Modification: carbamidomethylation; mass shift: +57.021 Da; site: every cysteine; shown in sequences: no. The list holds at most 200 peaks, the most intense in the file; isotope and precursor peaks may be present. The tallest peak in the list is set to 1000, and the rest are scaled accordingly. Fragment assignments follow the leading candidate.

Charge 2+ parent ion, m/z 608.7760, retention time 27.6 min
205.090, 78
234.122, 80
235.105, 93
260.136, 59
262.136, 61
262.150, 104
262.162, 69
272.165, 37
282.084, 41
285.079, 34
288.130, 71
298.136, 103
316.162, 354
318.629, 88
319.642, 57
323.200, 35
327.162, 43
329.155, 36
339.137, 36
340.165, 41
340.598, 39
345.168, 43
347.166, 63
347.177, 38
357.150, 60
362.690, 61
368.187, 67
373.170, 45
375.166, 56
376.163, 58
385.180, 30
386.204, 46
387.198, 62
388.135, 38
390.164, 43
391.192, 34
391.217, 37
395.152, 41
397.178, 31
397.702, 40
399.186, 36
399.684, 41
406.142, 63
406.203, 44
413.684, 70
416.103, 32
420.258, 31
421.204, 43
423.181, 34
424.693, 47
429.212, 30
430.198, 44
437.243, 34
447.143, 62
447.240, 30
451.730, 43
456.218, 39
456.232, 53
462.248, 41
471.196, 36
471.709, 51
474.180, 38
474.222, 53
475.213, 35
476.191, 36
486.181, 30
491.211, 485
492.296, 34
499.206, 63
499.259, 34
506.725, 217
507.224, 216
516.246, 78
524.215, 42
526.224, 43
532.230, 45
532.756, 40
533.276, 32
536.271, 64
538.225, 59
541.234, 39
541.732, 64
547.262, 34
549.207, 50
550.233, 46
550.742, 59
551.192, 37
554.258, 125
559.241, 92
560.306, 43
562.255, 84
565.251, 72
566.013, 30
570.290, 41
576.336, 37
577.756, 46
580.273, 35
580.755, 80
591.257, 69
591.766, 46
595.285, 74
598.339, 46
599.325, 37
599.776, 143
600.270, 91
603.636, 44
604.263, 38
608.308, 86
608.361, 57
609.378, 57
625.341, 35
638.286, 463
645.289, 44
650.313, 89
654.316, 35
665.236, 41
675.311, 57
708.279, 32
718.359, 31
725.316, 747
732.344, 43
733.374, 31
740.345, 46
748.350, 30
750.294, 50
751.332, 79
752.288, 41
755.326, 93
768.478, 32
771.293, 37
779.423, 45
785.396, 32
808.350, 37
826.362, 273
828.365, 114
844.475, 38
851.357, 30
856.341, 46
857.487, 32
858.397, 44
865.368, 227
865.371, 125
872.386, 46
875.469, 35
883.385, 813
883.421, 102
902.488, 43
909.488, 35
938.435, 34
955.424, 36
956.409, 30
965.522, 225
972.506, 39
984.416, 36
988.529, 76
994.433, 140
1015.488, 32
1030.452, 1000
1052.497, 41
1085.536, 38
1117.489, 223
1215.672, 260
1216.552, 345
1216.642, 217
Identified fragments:
y(2) +SR: 262.150
y(4) +ND: 491.211
y(5) +F: 638.286
y(5)(2+): 319.642
y(6) +S: 725.316
y(7) +T: 826.362
y(7)(2+): 413.684
y(8) +G: 883.385
y(9) +F: 1030.452
y(10) +S: 1117.489
y(10)(2+): 559.241
b(4): 391.192
b(9): 955.424
y(6)-17: 708.279
y(7)-18: 808.350
y(8)-18: 865.371
y(9)-18(2+): 506.725
y(10)-18(2+): 550.233
b(3)-18: 316.162
precursor-18(2+): 599.776
precursor-17(2+): 600.270
precursor: 1216.552
internal SF: 235.105
y(9)-18(2+) iso1: 507.224
First choice: VSFGTSFNDSR
Posterior probability: 99%
Modified residues: none; Molecular formula: C52H77N15O19; Theoretical neutral mass: 1215.5520 Da; Share of listed intensity explained: 44%; Bond coverage: 8 of 10; Precursor neutral mass: 1215.537 Da; Specificity: one end was not made by the enzyme; Residues whose order the peaks leave open: N8-D9, S10-R11

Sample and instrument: Peptides were produced with trypsin as the protease.